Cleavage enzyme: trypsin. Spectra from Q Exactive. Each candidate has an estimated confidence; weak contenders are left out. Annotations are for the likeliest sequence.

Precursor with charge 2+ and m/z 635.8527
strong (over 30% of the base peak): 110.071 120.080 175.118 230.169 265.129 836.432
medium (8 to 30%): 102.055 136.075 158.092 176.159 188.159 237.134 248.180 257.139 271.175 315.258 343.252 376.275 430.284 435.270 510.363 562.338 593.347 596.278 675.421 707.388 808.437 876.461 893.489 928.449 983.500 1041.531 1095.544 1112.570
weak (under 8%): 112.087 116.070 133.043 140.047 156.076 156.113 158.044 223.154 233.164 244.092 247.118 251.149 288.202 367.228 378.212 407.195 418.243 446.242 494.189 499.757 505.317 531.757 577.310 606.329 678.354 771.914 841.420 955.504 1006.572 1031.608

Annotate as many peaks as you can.
ion	m/z
cleaved tag	230.169
y1	175.118
imm(F)	120.080
b5	836.432
y7	928.449
b6	983.500
b1	343.252
b4	707.388
imm(Y)	136.075
a1	315.258
y3	435.270
b2	430.284
y1-NH3	158.092
imm(E)	102.055
a5	808.437
b3	593.347
y2-NH3	271.175
imm(R-NH3)	112.087
y2	288.202
y5	678.354
a6	955.504
y3-NH3	418.243
y6	841.420
SYNE internal	494.189

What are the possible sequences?
(tmt)-ISYNEFLR (0.99)